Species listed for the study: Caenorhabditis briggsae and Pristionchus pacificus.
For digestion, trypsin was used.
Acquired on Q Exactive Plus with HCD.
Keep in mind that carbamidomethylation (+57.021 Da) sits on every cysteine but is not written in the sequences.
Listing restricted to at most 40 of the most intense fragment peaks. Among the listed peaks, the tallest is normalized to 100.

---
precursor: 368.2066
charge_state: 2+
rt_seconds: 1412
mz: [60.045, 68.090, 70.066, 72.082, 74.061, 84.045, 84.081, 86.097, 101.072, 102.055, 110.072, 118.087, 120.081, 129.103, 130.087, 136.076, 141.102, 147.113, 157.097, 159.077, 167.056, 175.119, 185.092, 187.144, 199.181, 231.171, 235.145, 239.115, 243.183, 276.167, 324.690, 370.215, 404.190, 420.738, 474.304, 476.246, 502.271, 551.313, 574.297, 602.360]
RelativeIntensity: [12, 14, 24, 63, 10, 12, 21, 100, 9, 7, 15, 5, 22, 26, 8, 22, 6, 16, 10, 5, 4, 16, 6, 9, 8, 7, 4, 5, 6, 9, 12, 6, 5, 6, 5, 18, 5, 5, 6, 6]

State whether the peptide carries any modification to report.
No modifications to list.

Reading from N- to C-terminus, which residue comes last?
Lysine, i.e. K.

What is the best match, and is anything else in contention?
1. SPYAVAK - 0.95

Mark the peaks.
72.082 = V immonium, 129.103 = y1-H2O, 70.066 = P immonium, 136.076 = Y immonium, 84.081 = K-NH3 immonium, 147.113 = y1, 324.690 = y6²⁺, 60.045 = a1, 157.097 = a2, 276.167 = y5²⁺, 130.087 = y1-NH3, 185.092 = b2